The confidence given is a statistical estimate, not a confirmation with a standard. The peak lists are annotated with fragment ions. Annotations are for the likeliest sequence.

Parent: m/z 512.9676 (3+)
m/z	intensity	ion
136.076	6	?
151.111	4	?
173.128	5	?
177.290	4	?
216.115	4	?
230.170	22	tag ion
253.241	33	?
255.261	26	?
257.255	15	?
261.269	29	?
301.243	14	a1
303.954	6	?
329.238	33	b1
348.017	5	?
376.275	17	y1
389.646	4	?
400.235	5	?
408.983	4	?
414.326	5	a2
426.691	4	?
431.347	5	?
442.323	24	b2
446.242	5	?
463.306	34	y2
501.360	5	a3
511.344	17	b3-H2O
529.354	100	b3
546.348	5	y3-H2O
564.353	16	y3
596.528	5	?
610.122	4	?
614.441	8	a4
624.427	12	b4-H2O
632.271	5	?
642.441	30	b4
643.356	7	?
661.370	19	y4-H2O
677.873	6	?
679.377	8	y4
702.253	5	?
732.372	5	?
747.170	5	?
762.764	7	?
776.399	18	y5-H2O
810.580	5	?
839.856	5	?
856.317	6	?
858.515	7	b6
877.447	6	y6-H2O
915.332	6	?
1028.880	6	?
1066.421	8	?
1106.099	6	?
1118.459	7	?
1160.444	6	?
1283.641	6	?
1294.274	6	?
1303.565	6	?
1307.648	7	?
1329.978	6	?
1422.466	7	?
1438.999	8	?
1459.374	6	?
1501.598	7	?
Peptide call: [TMT6plex]-VISLTDDTSK[TMT6plex]
Estimated probability: 0.99
Theoretical neutral mass: 1535.8812 Da | Precursor error: -0.2 ppm | Cleavages seen: 8 of 9 | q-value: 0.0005 | Observed mass: 1535.881 Da | Order not fixed by the main ion series: T5-D6

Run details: organism=Mytilus galloprovincialis. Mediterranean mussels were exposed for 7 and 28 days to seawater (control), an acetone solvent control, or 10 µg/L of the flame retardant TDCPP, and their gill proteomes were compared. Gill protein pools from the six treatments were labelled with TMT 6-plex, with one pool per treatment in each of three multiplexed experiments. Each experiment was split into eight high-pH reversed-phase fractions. Experimental condition: run type: fraction series; material: gills; mixed conditions: control, solvent control (acetone) and TDCPP 10 µg/L at 7 and 28 days; extract: high pH reversed-phase peptide fraction; fraction: fraction 4. Proteolytic enzyme: trypsin. The data come from LTQ Orbitrap Elite.